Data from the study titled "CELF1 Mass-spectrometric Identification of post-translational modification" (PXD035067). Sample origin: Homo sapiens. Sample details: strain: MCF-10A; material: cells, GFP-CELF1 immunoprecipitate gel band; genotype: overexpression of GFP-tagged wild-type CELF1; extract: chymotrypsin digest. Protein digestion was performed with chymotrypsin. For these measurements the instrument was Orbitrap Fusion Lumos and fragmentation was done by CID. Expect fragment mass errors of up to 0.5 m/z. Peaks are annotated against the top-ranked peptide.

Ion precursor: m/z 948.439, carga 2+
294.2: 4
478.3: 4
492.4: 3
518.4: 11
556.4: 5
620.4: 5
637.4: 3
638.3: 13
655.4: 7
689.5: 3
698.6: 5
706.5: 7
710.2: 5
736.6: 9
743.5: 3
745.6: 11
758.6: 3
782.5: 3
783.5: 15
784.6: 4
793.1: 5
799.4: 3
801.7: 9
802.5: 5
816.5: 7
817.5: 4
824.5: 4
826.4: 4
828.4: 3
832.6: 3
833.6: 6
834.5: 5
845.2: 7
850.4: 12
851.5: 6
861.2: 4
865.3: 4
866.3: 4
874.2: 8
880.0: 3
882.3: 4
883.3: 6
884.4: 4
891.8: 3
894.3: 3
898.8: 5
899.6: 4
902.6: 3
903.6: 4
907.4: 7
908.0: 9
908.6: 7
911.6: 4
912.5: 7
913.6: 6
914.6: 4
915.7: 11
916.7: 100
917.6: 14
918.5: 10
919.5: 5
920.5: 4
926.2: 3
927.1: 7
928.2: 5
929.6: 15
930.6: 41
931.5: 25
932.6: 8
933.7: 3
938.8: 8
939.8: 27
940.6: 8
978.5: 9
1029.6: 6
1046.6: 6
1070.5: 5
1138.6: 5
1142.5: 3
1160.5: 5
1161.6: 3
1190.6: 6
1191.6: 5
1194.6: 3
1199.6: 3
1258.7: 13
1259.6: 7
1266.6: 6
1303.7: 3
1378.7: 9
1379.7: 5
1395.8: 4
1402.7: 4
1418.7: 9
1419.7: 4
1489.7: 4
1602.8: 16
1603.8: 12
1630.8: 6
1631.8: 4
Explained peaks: {"294.2": "y2", "478.3": "y4", "706.5": "y6", "918.5": "y8", "1046.6": "y9", "1258.7": "y11", "1395.8": "y12", "638.3": "b6", "850.4": "b8", "978.5": "b9", "1190.6": "b11", "1303.7": "b12", "1418.7": "b13", "1489.7": "b14", "745.6": "b14(2+)", "1602.8": "b15", "1378.7": "y12-NH3", "620.4": "b6-H2O", "736.6": "b14-H2O(2+)", "939.8": "p-H2O(2+)", "851.5": "b8 13C", "919.5": "y8 13C", "1191.6": "b11 13C", "1259.6": "y11 13C", "1379.7": "y12-NH3 13C", "1419.7": "b13 13C", "1603.8": "b15 13C"}
Proposed sequence: NGTLDHPDQPDLDAIKM(ox)
ID confidence: 99%
PTMs: oxidation on M17; Formula: C79H126N22O30S; Theoretical neutral mass: 1894.8731 Da; Cleavages seen: 9 of 16; Protein: CUGBP Elav-like family member 1 (CELF1, Q92879); Position in protein: 2-18; Protein's organism: Homo sapiens; Precursor neutral mass: 1894.863 Da; Termini: one end was not made by the enzyme; Order not fixed by the main ion series: N1-D5, P7-D8, P10-D11, K16-M17